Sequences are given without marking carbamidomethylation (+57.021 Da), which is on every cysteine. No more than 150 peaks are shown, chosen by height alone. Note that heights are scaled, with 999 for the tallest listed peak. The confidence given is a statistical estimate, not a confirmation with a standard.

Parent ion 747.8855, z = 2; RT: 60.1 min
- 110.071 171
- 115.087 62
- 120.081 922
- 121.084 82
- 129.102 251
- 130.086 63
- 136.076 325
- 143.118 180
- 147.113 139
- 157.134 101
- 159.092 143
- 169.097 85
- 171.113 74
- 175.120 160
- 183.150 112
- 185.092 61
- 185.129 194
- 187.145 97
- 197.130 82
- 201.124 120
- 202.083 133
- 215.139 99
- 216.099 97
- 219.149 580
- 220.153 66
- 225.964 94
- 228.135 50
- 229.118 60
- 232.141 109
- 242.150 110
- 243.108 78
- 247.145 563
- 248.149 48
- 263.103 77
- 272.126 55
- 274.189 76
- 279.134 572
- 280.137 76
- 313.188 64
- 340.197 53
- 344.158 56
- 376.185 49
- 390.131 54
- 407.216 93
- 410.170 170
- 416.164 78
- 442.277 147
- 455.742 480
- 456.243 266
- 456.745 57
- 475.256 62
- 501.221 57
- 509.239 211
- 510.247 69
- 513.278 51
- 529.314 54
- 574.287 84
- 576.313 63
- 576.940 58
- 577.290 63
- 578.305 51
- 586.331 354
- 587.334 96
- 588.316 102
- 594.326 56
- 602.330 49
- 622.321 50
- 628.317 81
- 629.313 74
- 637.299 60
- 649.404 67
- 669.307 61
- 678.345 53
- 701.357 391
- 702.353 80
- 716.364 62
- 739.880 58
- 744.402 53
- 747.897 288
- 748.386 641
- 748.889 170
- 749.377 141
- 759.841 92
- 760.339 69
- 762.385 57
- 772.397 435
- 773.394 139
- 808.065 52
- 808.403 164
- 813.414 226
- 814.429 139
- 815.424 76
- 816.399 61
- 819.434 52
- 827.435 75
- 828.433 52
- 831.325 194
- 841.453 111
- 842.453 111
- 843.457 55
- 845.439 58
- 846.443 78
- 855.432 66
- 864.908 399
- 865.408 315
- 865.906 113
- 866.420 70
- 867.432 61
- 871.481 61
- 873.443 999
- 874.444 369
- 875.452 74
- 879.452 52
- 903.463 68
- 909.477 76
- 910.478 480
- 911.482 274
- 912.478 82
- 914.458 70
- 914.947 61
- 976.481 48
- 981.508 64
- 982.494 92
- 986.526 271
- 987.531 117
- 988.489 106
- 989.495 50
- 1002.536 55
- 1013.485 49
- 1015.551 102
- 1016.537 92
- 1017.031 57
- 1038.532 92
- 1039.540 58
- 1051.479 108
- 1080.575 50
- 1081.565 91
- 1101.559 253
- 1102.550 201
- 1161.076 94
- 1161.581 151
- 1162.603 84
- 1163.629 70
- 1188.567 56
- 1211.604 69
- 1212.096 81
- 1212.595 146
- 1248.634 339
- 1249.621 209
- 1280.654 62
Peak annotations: Imm-F 120.081, Imm-F iso1 121.084, y1 175.120, a2 219.149, a2 iso1 220.153, y2 232.141, b2 247.145, b2 iso1 248.149, int FDI 376.185, int FFD 410.170, y4 442.277, b4 509.239, y5 529.314, y6 586.331, y6 iso1 587.334, a5 594.326, b5 622.321, y7 701.357, y8 772.397, y8 iso1 773.394, y9-H2O 855.432, y9 873.443, y9 iso1 874.444, y9 iso2 875.452, y10 986.526, y10 iso1 987.531, y11 1101.559, y12 1248.634
Putative peptide: VFFDITADGSPIGR
Confidence in the match: 99%
Formula: C68H103N17O21; Calculated mass: 1493.7514 Da; Bonds covered: 11 of 13
Probable co-eluting peptide: AAVAWEPNKPLVMEEIEVAPPQANEVR (4+), giving b3 242.150, y2 274.189, b4 313.188, y6 716.364, y8 910.478, y9 981.508, y10 1080.575

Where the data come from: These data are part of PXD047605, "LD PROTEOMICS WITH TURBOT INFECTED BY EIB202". The specimen is from Scophthalmus maximus. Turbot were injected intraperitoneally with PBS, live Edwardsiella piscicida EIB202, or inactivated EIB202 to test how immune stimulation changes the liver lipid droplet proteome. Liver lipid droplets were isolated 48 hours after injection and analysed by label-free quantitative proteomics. Digestion of the proteins employed trypsin. Setup: Q Exactive HF, HCD.